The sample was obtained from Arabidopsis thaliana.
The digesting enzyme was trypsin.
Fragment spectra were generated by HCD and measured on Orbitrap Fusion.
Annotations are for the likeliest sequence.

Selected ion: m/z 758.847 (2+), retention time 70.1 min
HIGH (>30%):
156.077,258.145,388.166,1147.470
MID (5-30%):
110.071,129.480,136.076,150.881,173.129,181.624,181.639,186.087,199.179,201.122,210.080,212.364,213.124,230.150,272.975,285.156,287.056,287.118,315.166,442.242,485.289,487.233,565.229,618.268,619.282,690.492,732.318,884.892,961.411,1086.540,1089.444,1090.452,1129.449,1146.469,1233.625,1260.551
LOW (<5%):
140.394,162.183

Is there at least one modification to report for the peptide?
No reportable modification.

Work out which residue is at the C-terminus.
Histidine, i.e. H.

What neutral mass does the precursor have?
Take the m/z, subtract 1.00728, multiply what remains by 2, and you get 1515.679 Da.

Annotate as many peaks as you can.
156.077 is y1 | 287.118 is y2 | 388.166 is y3 | 487.233 is y4 | 618.268 is y5 | 732.318 is y6 | 1089.444 is y9 | 1146.469 is y10 | 258.145 is b3 | 1129.449 is y10-NH3 | 565.229 is y10-NH3(2+) | 230.150 is a3 | 173.129 is internal-VT-CO | 201.122 is internal-VT | 110.071 is imm. H

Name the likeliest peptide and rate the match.
SGILGENNNMVTMH
Conf.: secure

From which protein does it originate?
H/ACA ribonucleoprotein complex subunit 4 (CBF5, Q9LD90), residues 242 to 255 (shared; other genes: 3).

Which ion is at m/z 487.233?
m/z 487.233 = y4; the last 4 residues (VTMH), charge 1+.